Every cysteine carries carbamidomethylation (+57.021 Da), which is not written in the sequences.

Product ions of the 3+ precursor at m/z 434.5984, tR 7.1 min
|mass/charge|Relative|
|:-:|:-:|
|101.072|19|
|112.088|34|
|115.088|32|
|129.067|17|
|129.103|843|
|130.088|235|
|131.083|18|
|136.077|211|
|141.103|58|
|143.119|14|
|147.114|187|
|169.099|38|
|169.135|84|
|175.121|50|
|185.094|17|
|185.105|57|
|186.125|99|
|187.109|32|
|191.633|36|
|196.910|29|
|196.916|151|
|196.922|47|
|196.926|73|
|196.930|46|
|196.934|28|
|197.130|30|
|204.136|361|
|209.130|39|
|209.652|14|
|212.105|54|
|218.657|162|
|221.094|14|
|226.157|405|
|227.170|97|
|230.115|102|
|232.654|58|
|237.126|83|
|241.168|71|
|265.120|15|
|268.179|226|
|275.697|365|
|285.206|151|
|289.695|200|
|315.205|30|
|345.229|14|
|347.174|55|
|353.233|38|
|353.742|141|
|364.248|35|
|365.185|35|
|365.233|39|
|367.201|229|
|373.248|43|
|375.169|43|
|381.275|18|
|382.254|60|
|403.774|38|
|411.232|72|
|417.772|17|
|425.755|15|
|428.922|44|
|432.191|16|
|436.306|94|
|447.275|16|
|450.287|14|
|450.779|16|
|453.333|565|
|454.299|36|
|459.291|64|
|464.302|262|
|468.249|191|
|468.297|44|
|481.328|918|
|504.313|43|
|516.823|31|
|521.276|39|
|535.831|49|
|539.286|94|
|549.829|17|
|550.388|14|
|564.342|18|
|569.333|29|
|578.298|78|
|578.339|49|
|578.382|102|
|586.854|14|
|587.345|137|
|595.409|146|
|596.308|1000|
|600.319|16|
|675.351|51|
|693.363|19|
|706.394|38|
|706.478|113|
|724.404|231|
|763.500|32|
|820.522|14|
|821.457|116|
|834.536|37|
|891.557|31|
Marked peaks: 147.11 (y1) | 204.14 (y2) | 367.20 (y3) | 468.25 (y4) | 539.29 (y5) | 596.31 (y6) | 724.40 (y7) | 821.46 (y8) | 411.23 (y8(2+)) | 587.35 (y11(2+)) | 285.21 (b2) | 191.63 (b3(2+)) | 481.33 (b4) | 241.17 (b4(2+)) | 578.38 (b5) | 289.70 (b5(2+)) | 706.48 (b6) | 353.74 (b6(2+)) | 763.50 (b7) | 834.54 (b8) | 417.77 (b8(2+)) | 468.30 (b9(2+)) | 549.83 (b10(2+)) | 578.34 (b11(2+)) | 129.10 (y1-H2O) | 130.09 (y1-NH3) | 186.13 (y2-H2O) | 187.11 (y2-NH3) | 521.28 (y5-H2O) | 578.30 (y6-H2O) | 706.39 (y7-H2O) | 268.18 (b2-NH3) | 364.25 (b3-H2O) | 365.23 (b3-NH3) | 464.30 (b4-NH3) | 232.65 (b4-NH3(2+)) | 345.23 (b6-NH3(2+)) | 373.25 (b7-H2O(2+)) | 459.29 (b9-H2O(2+)) | 569.33 (b11-H2O(2+)) | 453.33 (a4) | 550.39 (a5) | 428.92 (prec-NH3(3+)) | 101.07 (int(GA-CO)) | 129.07 (int(GA)) | 169.14 (int(PV-CO)) | 197.13 (int(PV)) | 212.11 (int(GAT-H2O)) | 221.09 (int(YG)) | 226.16 (int(PK)) | 230.12 (int(GAT)) | 237.13 (int(TY-CO)) | 265.12 (int(TY)) | 353.23 (int(RPV)) | 450.29 (int(RPVP)) | 112.09 (Imm-R-NH3) | 136.08 (Imm-Y)
First choice: KRPVPKGATYGK
Confidence: firm
PTMs: none; Chemical formula: C59H100N18O15; Monoisotopic mass: 1300.7616 Da; Precursor mass error: +9.1 ppm; Share of listed intensity explained: 79%; Residues the ladder does not order: none

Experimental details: Sampled organism(s): Homo sapiens. Conditions of this sample: strain: HEK293; material: cells; fraction: 03. Digestion was done with trypsin. For these spectra the fragmentation method was HCD.